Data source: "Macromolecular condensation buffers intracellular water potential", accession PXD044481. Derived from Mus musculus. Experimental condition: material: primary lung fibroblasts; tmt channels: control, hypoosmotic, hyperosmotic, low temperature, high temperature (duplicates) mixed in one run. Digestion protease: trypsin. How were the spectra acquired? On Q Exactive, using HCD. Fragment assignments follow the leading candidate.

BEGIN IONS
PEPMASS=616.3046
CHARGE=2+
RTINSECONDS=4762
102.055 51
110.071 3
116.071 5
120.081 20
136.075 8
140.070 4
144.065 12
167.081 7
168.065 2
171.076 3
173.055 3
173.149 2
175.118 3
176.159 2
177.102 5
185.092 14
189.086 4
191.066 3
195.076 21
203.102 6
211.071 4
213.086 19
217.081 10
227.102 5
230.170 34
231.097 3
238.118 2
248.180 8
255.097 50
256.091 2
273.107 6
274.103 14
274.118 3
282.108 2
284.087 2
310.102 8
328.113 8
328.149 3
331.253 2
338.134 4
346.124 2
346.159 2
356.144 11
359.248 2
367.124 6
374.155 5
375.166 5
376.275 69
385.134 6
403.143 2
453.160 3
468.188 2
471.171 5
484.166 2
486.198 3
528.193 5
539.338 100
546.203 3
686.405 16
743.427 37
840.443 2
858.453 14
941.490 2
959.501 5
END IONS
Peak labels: y1 +K(tmt) (376.28); y2 +Y (539.34); y3 +F (686.41); y4 +G (743.43); y5 +D (858.45); y6 +T (959.50); b1 +(ac)-T (144.07); b2 +E (273.11); b3 +T (374.16); b5 +DG (546.20); y1-NH3 (359.25); y5-H2O (840.44); y6-H2O (941.49); b2-H2O (255.10); b3-H2O (356.14); b4-H2O (471.17); b5-H2O (528.19); a1 (116.07); a3 (346.16); int(DG) (173.06); int(TD-CO) (189.09); int(ET-CO) (203.10); int(ET-H2O) (213.09); int(TD) (217.08); int(ET) (231.10); int(TDG-H2O) (256.09); int(TDG) (274.10); int(ETD-H2O) (328.11); int(ETD) (346.12); int(ETDG) (403.14); immonium E (102.06); immonium F (120.08); immonium Y (136.08); tag ion (230.17)
Best candidate: (ac)-TETDGFYK(tmt), probability 99%
Formula: C53[13C]4H83N10[15N]O19
Calculated mass: 1230.5971 Da
Precursor error: -2.0 ppm
Bond coverage: 7 of 7
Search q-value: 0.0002
From protein: Caspase-6 (Casp6, O08738)
Position in protein: 2-9
Observed mass: 1230.595 Da